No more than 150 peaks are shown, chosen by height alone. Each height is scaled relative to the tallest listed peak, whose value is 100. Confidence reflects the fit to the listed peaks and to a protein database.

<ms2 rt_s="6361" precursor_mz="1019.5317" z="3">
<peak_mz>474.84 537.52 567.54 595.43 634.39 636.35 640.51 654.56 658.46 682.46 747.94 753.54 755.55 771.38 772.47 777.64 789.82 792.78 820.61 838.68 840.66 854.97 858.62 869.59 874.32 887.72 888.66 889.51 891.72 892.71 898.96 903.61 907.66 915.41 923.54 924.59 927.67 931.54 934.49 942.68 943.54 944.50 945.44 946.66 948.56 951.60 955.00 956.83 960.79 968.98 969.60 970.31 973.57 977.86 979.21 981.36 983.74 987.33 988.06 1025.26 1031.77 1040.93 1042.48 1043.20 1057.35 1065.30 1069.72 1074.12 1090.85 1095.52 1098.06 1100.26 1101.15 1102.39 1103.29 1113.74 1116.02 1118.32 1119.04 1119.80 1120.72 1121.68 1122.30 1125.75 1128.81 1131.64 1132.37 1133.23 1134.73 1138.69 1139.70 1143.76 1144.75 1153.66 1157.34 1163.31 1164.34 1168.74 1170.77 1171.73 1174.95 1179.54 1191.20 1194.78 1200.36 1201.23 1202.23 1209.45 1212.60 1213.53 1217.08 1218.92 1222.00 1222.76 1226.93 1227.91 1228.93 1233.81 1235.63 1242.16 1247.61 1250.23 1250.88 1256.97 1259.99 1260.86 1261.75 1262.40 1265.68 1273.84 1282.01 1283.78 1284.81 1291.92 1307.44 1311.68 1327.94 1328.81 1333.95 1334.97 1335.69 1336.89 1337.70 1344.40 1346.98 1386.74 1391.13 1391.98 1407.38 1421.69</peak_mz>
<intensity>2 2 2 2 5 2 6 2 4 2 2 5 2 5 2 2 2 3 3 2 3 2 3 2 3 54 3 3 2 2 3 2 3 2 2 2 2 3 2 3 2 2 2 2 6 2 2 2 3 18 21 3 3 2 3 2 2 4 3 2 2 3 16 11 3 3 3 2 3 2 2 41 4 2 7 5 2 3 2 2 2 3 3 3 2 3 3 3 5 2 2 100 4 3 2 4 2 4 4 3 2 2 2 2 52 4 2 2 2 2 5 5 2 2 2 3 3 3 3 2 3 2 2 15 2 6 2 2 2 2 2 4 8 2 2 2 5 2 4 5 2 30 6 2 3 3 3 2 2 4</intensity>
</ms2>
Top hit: ATLVC[Carbamidomethyl]LISDFYPGSVTVVWKADGSTITR (confidence 0.99)
Elemental formula: C138H218N34O42S
Calculated monoisotopic mass: 3055.5689 Da
Error: +1.4 ppm
Intensity explained: 48%
Bonds covered: 11 of 27
Order not shown by the fragments: A1-V4, P12-V17, V18-W19, K20-D22, G23-R28
Matched peaks:
mz,ion
1143.76,y21(2+)
887.72,y17(2+)
1200.36,y22(2+)
1100.26,y20(2+)
1336.89,y24(2+)
968.98,y18(2+)
1042.48,y19(2+)
1256.97,y23(2+)
948.56,y9
634.39,y6
1283.78,b11
658.46,b6
1233.81,y11
973.57,b9
858.62,b8

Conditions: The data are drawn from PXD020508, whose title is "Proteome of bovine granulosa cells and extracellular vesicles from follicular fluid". The analysed material came from Bos taurus. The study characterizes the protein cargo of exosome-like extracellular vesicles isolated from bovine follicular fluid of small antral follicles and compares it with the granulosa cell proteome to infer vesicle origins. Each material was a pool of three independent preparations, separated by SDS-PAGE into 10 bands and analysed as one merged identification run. The digest was prepared with trypsin. The mass spectrometer was LTQ Orbitrap Velos. Fragment tolerance: 0.5 m/z.